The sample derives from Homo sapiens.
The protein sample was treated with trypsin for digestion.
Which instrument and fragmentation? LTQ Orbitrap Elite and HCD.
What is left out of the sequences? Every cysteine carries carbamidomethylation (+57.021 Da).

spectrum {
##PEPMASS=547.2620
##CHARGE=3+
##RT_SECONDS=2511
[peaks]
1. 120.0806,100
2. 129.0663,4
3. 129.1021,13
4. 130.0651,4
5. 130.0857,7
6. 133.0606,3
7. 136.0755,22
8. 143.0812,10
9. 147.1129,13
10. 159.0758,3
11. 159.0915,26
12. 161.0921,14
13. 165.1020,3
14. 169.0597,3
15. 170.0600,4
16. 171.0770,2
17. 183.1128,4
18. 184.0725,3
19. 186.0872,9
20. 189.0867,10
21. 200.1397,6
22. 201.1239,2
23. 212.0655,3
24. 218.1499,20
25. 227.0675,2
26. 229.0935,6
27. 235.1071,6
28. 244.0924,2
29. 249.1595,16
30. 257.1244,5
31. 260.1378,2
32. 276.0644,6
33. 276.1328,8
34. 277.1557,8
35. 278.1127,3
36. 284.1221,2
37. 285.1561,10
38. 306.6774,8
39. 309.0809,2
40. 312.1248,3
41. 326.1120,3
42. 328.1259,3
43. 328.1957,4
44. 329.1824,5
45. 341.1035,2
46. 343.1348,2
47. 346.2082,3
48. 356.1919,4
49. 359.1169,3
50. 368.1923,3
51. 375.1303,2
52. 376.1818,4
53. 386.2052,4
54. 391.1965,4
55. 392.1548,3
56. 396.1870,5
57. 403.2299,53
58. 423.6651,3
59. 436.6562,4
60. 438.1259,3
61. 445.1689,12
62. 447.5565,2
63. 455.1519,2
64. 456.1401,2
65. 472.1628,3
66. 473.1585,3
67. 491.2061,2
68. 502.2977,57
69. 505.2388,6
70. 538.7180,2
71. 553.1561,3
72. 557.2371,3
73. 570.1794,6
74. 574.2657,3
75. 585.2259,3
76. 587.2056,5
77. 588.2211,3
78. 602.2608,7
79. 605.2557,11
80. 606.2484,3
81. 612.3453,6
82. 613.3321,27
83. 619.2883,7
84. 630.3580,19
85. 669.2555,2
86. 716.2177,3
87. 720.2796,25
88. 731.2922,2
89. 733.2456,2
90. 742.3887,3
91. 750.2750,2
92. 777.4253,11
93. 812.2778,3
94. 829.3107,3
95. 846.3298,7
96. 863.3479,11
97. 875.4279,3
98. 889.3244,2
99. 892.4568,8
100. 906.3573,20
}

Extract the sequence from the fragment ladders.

With m/z 547.2620 and charge 3+, the precursor has a neutral mass of 1638.764 Da.

y ladder from the C-terminus, baseline water + proton = 19.018:
y1 147.1129: +128.0951 = K
y2 218.1499: +71.0370 = A
y3 346.2082: +128.0583 = Q
y4 403.2299: +57.0217 = G
y5 502.2977: +99.0678 = V
y6 630.3580: +128.0603 = Q
y7 777.4253: +147.0673 = F
y8 892.4568: +115.0315 = D
Last y ion to whole peptide (MH+): 747.31 = a stretch that the mass alone does not identify

Start at 1.007 (a proton) and follow the b series from the N-terminus:
b2 277.1557: +276.1484 = a gap that may be L/I + Y (this step gives no order)
b3 391.1965: +114.0408 = N
b4 505.2388: +114.0423 = N
b5 619.2883: +114.0495 = N
b7 863.3479: +244.0596 = a gap that may be D + E (this step gives no order)

Given the precursor mass, the b ion at 619.2883 and the y ion at 892.4568 break bonds that are 129.03 apart: E

These singly charged ions give only part of the sequence: {276.1484}NNNEDFQVGQAK.

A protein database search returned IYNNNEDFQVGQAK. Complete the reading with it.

Gap 276.1484 -> IY (276.147)
Peptide mass: 1638.764 Da (calculated).

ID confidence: 0.99
Identified fragments:
147.11: y1
218.15: y2
346.21: y3
403.23: y4
502.30: y5
630.36: y6
777.43: y7
892.46: y8
277.16: b2
391.20: b3
505.24: b4
619.29: b5
863.35: b7
129.10: y1-H2O
130.09: y1-NH3
200.14: y2-H2O
201.12: y2-NH3
328.20: y3-H2O
329.18: y3-NH3
386.21: y4-NH3
613.33: y6-NH3
875.43: y8-NH3
602.26: b5-NH3
731.29: b6-NH3
846.33: b7-NH3
249.16: a2
186.09: int. GQ
229.09: int. NN
244.09: int. NE
257.12: int. GQA
276.13: int. FQ
278.11: int. YN
285.16: int. QVG
343.13: int. NNN
356.19: int. VGQA
359.12: int. NED
392.15: int. YNN
120.08: F immonium
136.08: Y immonium